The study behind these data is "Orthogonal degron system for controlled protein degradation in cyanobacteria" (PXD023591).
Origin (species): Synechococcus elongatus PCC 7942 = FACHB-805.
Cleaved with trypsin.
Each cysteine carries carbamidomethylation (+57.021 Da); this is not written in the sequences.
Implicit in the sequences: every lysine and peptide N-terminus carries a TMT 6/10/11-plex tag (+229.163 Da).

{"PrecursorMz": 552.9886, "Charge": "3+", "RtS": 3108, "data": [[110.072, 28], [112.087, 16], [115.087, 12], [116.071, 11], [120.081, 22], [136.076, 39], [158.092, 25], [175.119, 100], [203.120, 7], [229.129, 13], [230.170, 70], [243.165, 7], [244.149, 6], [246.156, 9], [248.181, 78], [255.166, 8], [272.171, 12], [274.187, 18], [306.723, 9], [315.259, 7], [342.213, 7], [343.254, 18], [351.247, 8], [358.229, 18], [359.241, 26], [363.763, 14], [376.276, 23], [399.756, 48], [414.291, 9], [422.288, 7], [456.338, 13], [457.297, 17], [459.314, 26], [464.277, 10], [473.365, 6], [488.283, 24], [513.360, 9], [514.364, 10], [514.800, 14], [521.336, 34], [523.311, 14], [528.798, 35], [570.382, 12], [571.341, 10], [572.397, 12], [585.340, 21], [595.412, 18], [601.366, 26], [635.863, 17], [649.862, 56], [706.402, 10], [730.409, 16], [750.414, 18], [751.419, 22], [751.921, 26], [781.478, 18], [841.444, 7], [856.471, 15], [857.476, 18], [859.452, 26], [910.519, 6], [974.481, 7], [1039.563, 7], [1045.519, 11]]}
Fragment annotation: 175.119 [y1], 246.156 [y2], 359.241 [y3], 488.283 [y4], 601.366 [y5], 730.409 [y6], 859.452 [y7], 974.481 [y8], 1045.519 [y9], 343.254 [b1], 456.338 [b2], 306.723 [b3(2+)], 399.756 [b5(2+)], 464.277 [b6(2+)], 528.798 [b7(2+)], 585.340 [b8(2+)], 649.862 [b9(2+)], 706.402 [b10(2+)], 158.092 [y1-NH3], 229.129 [y2-NH3], 342.213 [y3-NH3], 841.444 [y7-H2O], 595.412 [b3-NH3], 781.478 [b5-NH3], 910.519 [b6-NH3], 1039.563 [b7-NH3], 315.259 [a1], 112.087 [imm(R-NH3)], 230.170 [tag ion]
Best hit: LLRADEEIELAR (very strong)
Chemical formula: C69[13C]4H126N19[15N]O23
Calculated mass: 1655.9409 Da
Share of listed intensity explained: 52%
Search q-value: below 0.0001
Precursor neutral mass: 1655.944 Da